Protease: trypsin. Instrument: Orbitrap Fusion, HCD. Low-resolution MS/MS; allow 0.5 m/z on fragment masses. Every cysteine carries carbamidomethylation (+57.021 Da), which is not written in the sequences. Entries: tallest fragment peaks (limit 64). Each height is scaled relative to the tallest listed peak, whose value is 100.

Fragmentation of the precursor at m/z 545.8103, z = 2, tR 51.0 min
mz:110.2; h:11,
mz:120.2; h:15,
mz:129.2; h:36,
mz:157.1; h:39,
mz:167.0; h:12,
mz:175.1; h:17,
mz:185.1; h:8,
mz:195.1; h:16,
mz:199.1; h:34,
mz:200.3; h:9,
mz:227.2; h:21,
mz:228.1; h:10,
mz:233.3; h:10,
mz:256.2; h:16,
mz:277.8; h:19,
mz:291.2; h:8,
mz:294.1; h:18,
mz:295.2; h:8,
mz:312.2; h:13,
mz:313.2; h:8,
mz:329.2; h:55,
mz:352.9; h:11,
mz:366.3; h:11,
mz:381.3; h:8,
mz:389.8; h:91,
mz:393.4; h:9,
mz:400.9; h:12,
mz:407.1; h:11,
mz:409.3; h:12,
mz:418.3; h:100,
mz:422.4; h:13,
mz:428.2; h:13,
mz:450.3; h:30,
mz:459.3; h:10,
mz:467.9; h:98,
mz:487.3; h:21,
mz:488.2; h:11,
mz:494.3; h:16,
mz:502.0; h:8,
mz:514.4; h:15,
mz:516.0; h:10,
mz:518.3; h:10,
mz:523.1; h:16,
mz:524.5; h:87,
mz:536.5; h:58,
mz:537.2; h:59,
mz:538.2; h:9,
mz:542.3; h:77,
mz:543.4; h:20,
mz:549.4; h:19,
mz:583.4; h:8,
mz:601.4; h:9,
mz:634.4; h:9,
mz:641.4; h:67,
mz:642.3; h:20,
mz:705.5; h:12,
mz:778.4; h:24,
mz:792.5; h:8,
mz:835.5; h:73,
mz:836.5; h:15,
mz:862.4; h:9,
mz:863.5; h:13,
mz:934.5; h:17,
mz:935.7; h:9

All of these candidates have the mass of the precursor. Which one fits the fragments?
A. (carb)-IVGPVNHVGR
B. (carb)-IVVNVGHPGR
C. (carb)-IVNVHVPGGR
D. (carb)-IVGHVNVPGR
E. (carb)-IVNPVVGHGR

Selected: D, (carb)-IVGHVNVPGR.

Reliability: probable, 85%
Fragment assignments: 418.3 (y8^2) | 467.9 (y9^2) | 389.8 (y7^2) | 542.3 (y5) | 835.5 (y8) | 641.4 (y6) | 537.2 (parent-H2O^2) | 329.2 (y3) | 157.1 (b1) | 129.2 (a1) | 450.3 (b4) | 778.4 (y7) | 543.4 (y5 13C) | 642.3 (y6 13C) | 549.4 (b5) | 175.1 (y1) | 934.5 (y9) | 256.2 (b2) | 836.5 (y8 13C) | 422.4 (a4) | 428.2 (y4) | 312.2 (y3-NH3) | 110.2 (imm(H)) | 935.7 (y9 13C) | 313.2 (b3)